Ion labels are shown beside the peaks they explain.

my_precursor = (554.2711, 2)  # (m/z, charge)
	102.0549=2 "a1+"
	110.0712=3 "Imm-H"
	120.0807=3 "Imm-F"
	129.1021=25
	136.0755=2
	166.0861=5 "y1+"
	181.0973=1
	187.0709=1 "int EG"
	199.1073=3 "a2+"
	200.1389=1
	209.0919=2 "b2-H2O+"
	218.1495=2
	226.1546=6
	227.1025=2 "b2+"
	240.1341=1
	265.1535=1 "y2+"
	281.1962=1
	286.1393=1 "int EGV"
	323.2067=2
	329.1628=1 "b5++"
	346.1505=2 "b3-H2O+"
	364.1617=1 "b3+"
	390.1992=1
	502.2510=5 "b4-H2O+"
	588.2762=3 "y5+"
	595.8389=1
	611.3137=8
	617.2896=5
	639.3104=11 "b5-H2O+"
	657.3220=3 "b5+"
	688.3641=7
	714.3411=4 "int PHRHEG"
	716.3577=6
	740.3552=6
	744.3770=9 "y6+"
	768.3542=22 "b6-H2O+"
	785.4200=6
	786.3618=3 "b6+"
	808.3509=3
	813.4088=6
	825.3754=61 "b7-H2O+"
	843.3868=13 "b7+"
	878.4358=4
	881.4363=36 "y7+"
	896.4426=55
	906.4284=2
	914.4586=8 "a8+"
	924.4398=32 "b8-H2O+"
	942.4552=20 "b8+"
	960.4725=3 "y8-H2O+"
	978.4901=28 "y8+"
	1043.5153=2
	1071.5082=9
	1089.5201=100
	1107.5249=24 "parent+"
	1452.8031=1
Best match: EPHRHEGVF
Probability correct: 99%
Modifications: none | Chemical formula: C49H70N16O14 | Monoisotopic mass: 1106.5257 Da | Matched intensity: 54% | Bond coverage: 8 of 8 | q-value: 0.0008 | Measured neutral mass: 1106.528 Da

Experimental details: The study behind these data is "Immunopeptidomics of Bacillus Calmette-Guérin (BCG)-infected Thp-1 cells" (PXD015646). PMA-differentiated THP-1 cells infected with BCG-GFP; lysis, immunoprecipitation with W6/32 (HLA class I), acid elution, RP-HPLC cleanup into two pooled fractions (odd/even); nanoLC-MS/MS on Orbitrap Fusion Lumos, HCD, searched with no enzyme specificity. Conditions of this sample: organism: Homo sapiens infected with Mycobacterium bovis BCG; strain: THP-1; material: macrophage-like cells (PMA-differentiated); treatment: infection with BCG-GFP; extract: HLA class I-bound peptides (W6/32 immunoprecipitation); fraction: pooled even HPLC fractions. These are peptides measured without any protease digest. Data were collected on Orbitrap Fusion Lumos.